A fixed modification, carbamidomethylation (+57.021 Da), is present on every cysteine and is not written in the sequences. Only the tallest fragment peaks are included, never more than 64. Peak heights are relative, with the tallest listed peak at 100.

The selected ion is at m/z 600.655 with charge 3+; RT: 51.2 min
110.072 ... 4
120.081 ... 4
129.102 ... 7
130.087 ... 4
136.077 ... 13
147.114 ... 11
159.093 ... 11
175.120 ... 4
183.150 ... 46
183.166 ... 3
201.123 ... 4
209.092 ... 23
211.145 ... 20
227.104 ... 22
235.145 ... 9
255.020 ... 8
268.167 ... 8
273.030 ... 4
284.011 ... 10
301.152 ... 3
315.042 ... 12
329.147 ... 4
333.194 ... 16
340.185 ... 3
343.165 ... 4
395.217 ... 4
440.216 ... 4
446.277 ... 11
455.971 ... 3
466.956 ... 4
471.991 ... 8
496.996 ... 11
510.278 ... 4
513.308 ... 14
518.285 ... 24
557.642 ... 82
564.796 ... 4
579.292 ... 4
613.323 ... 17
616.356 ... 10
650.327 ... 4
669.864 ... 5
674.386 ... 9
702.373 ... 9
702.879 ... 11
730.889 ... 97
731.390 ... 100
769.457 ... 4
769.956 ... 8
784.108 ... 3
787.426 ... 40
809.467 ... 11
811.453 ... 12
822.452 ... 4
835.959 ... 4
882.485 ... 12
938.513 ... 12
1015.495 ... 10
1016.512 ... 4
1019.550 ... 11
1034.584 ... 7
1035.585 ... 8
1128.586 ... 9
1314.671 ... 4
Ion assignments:
m/z 147.114: y1
m/z 333.194: y2
m/z 446.277: y3
m/z 674.386: y5
m/z 811.453: y6
m/z 882.485: y7
m/z 1019.550: y8
m/z 510.278: y8 2+
m/z 616.356: y10 2+
m/z 702.373: y12 2+
m/z 730.889: y13 2+
m/z 787.426: y14 2+
m/z 835.959: y15 2+
m/z 557.642: y15 3+
m/z 227.104: b2
m/z 340.185: b3
m/z 129.102: y1-H2O
m/z 130.087: y1-NH3
m/z 209.092: b2-H2O
m/z 650.327: b7-H2O
m/z 268.167: int PLG
m/z 329.147: int GGDV
m/z 343.165: int LGGD
m/z 440.216: int PLGGD
m/z 110.072: imm. H
m/z 159.093: imm. W
m/z 702.879: y12 2+ M+1
m/z 731.390: y13 2+ M+1
Candidate peptides:
- [Acetyl]-SPLGGDVLHAHLDIWK (prob. 0.99)
Modifications: acetylation on the N-terminus | Monoisotopic mass: 1798.9366 Da | Bonds covered: 12 of 15 | Order taken from the database: G5-D6, V7-L8, L12-D13

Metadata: organism=Homo sapiens. Enzyme used for proteolysis: trypsin. Frag. method: HCD.